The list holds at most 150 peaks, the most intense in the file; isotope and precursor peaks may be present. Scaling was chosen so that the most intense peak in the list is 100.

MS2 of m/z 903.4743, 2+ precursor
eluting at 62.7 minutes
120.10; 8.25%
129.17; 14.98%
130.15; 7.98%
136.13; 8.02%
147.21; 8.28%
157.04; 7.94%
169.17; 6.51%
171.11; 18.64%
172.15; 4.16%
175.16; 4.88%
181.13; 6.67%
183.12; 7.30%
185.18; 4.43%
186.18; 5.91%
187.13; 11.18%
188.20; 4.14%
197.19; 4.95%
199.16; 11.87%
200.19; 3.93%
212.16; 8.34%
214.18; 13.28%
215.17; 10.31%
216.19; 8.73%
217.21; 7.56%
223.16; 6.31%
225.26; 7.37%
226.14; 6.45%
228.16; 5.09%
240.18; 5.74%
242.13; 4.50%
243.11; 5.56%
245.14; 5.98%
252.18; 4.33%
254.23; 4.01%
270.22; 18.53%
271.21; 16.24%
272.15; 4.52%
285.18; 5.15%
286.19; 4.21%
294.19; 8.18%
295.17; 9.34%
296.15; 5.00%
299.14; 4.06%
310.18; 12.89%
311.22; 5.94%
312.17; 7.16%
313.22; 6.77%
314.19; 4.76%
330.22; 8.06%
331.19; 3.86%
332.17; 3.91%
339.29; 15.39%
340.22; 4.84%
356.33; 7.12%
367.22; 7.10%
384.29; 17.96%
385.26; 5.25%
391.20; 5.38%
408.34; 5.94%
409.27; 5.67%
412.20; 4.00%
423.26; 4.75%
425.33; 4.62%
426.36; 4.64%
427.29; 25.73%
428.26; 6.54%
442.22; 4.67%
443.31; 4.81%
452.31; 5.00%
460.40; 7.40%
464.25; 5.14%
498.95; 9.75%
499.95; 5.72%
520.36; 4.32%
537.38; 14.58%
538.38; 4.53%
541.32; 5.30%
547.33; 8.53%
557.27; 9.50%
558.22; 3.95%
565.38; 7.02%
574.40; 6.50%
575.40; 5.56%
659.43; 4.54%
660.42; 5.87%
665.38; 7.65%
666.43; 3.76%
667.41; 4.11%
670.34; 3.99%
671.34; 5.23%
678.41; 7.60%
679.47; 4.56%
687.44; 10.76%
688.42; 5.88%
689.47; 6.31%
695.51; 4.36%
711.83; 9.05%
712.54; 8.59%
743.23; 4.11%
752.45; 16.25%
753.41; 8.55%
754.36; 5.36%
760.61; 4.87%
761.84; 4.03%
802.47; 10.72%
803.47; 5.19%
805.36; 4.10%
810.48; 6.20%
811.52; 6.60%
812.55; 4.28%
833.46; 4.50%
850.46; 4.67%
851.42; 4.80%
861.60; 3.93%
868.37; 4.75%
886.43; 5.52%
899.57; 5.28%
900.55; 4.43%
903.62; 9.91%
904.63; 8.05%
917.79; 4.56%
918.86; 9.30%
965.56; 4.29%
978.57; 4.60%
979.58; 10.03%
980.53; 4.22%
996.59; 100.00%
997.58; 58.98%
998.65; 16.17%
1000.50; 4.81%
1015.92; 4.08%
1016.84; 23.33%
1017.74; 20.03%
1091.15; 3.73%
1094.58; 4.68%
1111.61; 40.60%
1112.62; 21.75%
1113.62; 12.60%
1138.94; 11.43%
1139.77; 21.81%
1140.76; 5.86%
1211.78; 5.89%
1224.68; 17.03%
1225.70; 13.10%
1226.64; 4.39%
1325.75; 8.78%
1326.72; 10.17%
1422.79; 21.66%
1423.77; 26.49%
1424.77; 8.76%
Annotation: y1 +K 147.21, y2 +Y 310.18, y3 +L 423.26, y4 +N 537.38, y5 +Q 665.38, y6 +S 752.45, y7 +F 899.57, y8 +P 996.59, y8²⁺ 498.95, y9 +D 1111.61, y10 +L 1224.68, y11 +T 1325.75, y12 +P 1422.79, y12²⁺ 711.83, b2 +LG 171.11, b3 +V 270.22, b4 +N 384.29, b7 +PTL 695.51, b8 +D 810.48, y1-H2O 129.17, y4-NH3 520.36, y8-H2O 978.57, y8-NH3 979.58, y9-NH3 1094.58, b3-H2O 252.18, b4-NH3 367.22, b5-NH3 464.25, b6-NH3 565.38, b7-NH3 678.41, a4 356.33, a7 667.41, Imm-F 120.10, Imm-Y 136.13, b4 13C 385.26, y4 13C 538.38, y5 13C 666.43, y6 13C 753.41, y8-NH3 13C 980.53, y8 13C 997.58, y9 13C 1112.62, y10 13C 1225.70
Likeliest peptide: LGVNPTLDPFSQNLYK - 99%
PTMs: none | Elemental formula: C83H128N20O25 | Monoisotopic mass: 1804.9359 Da | Explained intensity: 41% | Backbone bonds with an ion: 14 of 15 | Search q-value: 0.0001 | Protein match: Neural cell adhesion molecule 1-like (A0A913XXA0) | Protein's organism: Exaiptasia diaphana | Neutral mass: 1804.934 Da

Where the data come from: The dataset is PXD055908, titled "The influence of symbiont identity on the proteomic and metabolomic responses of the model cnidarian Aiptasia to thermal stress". The analysed material came from Exaiptasia diaphana. Experimental condition: material: host tissue fraction (symbionts removed). Enzymatic digestion was performed using trypsin. Instrument and fragmentation method: Orbitrap Fusion Lumos, HCD. Fragment masses are of low resolution, good to about 0.5 m/z.